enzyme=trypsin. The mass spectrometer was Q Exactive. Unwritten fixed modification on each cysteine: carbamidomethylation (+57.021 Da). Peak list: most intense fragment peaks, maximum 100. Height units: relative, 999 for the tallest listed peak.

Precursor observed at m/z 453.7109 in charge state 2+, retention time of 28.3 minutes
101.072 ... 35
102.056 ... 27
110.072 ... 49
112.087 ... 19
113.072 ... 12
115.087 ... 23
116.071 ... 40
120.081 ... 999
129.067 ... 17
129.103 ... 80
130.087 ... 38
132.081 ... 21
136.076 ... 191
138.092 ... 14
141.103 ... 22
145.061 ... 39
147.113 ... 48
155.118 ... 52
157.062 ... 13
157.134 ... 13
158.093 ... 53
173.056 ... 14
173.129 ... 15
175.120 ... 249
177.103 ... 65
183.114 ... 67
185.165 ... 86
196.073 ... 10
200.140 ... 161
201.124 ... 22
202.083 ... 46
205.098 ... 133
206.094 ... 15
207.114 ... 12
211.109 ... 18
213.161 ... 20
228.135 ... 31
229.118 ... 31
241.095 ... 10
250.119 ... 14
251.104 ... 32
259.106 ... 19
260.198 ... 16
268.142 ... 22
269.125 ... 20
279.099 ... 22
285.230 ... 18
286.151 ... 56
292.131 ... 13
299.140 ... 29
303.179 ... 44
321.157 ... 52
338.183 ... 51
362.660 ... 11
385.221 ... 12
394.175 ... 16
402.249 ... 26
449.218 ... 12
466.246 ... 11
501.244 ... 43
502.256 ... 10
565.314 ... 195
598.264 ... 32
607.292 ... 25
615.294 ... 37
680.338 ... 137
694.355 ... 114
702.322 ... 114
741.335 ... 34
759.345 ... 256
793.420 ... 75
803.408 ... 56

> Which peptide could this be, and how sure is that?
1. FGSNYYR - 99%

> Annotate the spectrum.
112.087 → imm(R-NH3)
120.081 → imm(F)
136.076 → imm(Y)
145.061 → internal-GS
158.093 → y1-NH3
175.120 → y1
177.103 → a2
202.083 → internal-SN
205.098 → b2
241.095 → internal-GSN-H2O
259.106 → internal-GSN
292.131 → b3
321.157 → y2-NH3
338.183 → y2
501.244 → y3
598.264 → y4-NH3
615.294 → y4
702.322 → y5
741.335 → y6-H2O
759.345 → y6
Likely also present: IVEVYQR, 2+, precursor 453.76. Ions: b2 213.161, y2 303.179, y3 466.246, y4 565.314, y5 694.355, y6 793.420